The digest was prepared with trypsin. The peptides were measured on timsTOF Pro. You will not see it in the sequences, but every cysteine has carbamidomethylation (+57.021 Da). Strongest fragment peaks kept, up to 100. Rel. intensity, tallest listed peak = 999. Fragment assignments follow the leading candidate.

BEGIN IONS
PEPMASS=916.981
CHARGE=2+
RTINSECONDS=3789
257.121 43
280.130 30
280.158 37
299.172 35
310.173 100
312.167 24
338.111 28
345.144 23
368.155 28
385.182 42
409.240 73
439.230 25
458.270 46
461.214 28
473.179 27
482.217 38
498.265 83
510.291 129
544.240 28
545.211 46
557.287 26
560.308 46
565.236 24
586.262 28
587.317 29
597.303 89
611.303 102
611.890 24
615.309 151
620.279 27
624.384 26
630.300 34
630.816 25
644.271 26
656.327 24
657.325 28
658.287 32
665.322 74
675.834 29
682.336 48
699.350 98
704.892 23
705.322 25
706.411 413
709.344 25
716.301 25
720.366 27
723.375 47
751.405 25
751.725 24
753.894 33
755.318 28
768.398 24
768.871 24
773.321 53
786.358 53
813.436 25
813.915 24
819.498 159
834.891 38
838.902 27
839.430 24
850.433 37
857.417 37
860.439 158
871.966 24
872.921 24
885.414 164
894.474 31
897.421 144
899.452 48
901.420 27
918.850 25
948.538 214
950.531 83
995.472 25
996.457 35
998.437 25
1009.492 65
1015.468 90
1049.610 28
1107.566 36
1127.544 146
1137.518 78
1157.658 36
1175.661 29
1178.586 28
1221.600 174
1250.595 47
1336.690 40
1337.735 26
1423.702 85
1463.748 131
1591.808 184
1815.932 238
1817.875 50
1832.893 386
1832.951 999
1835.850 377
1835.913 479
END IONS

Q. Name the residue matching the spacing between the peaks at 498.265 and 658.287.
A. With a residue mass of 160.031, cysteine (C) with carbamidomethylation matches the gap of 160.022.

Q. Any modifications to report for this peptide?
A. No, none to report.

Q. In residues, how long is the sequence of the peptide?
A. A total of 16 residues.

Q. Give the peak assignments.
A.
- 310.173: y2
- 409.240: y3
- 510.291: y4
- 706.411: y6
- 819.498: y7
- 948.538: y8
- 1175.661: y10
- 1463.748: y12
- 1591.808: y14
- 860.439: y15²⁺
- 299.172: b3
- 498.265: b5
- 658.287: b6
- 786.358: b7
- 885.414: b8
- 1127.544: b10
- 1157.658: y10-H2O
- 723.375: y12-H2O²⁺
- 996.457: b9-H2O
- 630.300: a6
- 1832.951: parent
- 257.121: QGA internal
- 385.182: QGAQ internal
- 560.308: PVTVY internal

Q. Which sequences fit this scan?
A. IQGAQCQVELPVTVYK, 0.99

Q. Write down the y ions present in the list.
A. y2, y3, y4, y6, y7, y8, y10, y12, y14 and y15.

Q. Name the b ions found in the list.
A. b3, b5, b6, b7, b8 and b10.

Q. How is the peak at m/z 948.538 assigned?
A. The signal at m/z 948.538 corresponds to y8, namely the last 8 residues (ELPVTVYK), charge 1+.